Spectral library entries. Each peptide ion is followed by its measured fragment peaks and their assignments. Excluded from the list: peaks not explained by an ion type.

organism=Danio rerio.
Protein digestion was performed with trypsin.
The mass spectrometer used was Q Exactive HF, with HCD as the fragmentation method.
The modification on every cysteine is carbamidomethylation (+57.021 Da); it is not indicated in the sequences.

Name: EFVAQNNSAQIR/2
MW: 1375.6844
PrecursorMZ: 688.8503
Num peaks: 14
175.119 38 y(1)
249.123 61 a(2)
277.119 42 b(2)
288.204 20 y(2)
376.189 26 b(3)
558.264 58 b(5)-NH3
574.338 16 y(5)
785.392 19 y(7)-NH3
802.411 56 y(7)
913.454 15 y(8)-NH3
914.457 16 y(8)-NH3 iso1
930.473 58 y(8)
1001.516 100 y(9)
1100.579 32 y(10)
Probability correct: 98%

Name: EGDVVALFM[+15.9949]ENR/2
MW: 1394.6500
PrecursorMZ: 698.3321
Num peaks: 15
120.081 83 immonium F
175.120 51 y(1)
284.089 30 b(3)-H2O
302.098 58 b(3)
373.174 32 a(4)
401.169 40 b(4)
482.230 20 b(5)-H2O
565.239 19 y(4)
648.312 26 y(5)-CH4SO
712.312 42 y(5)
761.393 27 y(6)-CH4SO
825.391 36 y(6)
832.432 78 y(7)-CH4SO
896.435 100 y(7)
995.497 49 y(8)
Probability correct: 99%

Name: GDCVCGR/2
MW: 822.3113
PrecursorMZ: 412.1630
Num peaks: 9
133.043 45 immonium C(cam)
158.092 13 y(1)-NH3
173.056 21 b(2)
175.119 23 y(1)
232.140 14 y(2)
333.086 24 b(3)
392.173 100 y(3)
491.241 50 y(4)
651.269 40 y(5)
Probability correct: 99%

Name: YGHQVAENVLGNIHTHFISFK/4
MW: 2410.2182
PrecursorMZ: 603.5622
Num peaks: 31
110.072 29 immonium H
120.081 31 immonium F
129.103 28 y(1)-H2O
130.087 12 y(1)-NH3
136.076 27 immonium Y
147.113 26 y(1)
294.182 19 y(2)
358.151 11 b(3)
381.215 32 y(3)
441.694 12 b(8)-NH3++
450.205 26 b(8)++
486.208 19 b(4)
494.301 11 y(4)
508.770 17 y(8)++
585.279 28 b(5)
622.331 12 y(10)++
641.363 13 y(5)
641.840 17 y(11)-H2O++
642.345 18 y(11)-H2O++ iso1
650.845 94 y(11)++
656.320 28 b(6)
698.384 13 y(12)-H2O++
698.877 15 y(12)-NH3++
707.387 100 y(12)++
778.424 13 y(6)
785.358 26 b(7)
879.474 25 y(7)
882.374 12 b(8)-NH3
899.403 60 b(8)
998.478 23 b(9)
1016.537 26 y(8)
Probability correct: 99%

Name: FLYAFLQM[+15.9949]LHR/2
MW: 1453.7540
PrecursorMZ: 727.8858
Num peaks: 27
110.072 20 immonium H
120.081 100 immonium F
136.076 55 immonium Y
175.119 41 y(1)
207.113 10 internal-YA-CO
233.165 89 a(2)
235.108 15 internal-YA
261.160 68 b(2)
312.178 18 y(2)
382.178 15 internal-YAF
424.224 26 b(3)
467.264 10 a(4)
480.757 12 y(7)++
495.260 14 b(4)
516.279 9 y(8)++
572.299 11 y(4)
597.809 15 y(9)++
636.360 18 y(5)-CH4SO
700.358 31 y(5)
749.445 24 y(6)-CH4SO
813.441 36 y(6)
896.514 32 y(7)-CH4SO
960.513 45 y(7)
967.550 35 y(8)-CH4SO
1031.550 44 y(8)
1130.614 38 y(9)-CH4SO
1194.614 30 y(9)
Probability correct: 99%